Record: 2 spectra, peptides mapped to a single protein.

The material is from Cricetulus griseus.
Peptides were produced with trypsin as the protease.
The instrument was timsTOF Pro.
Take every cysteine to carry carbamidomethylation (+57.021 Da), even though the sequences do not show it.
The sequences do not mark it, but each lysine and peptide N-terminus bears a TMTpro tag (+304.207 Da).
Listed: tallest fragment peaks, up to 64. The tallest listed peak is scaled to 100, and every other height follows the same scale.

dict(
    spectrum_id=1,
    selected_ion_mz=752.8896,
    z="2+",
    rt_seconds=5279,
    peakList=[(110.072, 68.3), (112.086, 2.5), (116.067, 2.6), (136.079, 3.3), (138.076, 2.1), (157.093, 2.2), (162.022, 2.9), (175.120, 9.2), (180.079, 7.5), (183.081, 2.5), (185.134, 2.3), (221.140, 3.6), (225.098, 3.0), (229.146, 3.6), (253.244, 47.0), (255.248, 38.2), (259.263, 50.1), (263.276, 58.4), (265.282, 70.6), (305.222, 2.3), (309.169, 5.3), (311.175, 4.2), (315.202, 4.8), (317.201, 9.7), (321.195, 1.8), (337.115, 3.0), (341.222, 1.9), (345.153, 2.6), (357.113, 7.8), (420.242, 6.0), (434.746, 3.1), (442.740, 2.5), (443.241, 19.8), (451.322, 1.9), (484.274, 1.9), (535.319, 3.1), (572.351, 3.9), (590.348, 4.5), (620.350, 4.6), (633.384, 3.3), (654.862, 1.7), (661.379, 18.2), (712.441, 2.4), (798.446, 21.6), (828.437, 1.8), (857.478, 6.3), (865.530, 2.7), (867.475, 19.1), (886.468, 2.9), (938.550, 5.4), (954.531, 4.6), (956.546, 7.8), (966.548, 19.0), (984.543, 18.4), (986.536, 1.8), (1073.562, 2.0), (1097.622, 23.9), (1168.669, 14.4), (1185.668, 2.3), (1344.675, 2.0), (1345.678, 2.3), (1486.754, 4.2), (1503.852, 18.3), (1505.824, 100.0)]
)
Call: DLGAHSVLAASC - high, 99%
Peaks accounted for: 337.115 is y3 | 420.242 is b1 | 590.348 is b3 | 661.379 is b4 | 798.446 is b5 | 443.241 is b6++ | 984.543 is b7 | 1097.622 is b8 | 1168.669 is b9 | 620.350 is b10++ | 867.475 is b6-H2O | 966.548 is b7-H2O | 654.862 is b11-H2O++ | 956.546 is a7 | 110.072 is imm. H

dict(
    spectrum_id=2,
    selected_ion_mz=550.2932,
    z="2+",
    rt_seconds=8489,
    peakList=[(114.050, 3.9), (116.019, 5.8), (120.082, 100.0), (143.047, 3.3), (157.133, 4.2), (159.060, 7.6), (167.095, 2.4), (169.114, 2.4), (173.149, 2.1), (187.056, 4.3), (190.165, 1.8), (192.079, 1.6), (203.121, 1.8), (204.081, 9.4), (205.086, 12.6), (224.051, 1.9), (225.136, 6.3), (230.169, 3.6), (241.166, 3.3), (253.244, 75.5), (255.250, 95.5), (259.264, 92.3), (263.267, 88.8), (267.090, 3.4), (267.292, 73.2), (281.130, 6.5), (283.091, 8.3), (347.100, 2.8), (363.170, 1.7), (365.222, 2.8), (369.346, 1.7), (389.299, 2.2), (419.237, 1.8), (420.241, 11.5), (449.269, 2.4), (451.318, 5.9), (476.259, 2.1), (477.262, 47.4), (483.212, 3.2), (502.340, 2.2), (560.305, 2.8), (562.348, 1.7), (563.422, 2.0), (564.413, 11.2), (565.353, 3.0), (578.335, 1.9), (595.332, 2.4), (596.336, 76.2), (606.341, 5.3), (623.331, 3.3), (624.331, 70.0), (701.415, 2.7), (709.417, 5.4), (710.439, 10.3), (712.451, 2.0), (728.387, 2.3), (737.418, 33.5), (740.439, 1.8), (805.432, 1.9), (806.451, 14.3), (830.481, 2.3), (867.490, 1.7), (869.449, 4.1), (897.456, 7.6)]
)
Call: DGFLCAL - fairly high, 90%
Peaks accounted for: 363.170 is y3 | 476.259 is y4 | 623.331 is y5 | 420.241 is b1 | 477.262 is b2 | 624.331 is b3 | 737.418 is b4 | 897.456 is b5 | 449.269 is a2 | 596.336 is a3 | 709.417 is a4 | 869.449 is a5 | 120.082 is imm. F

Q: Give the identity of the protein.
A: Protein THEM6 (Them6, G3I916).

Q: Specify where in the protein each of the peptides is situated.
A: DLGAHSVLAASC (93-104), DGFLCAL (142-148).

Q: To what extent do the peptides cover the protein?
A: 19 of 208 residues; coverage 9%.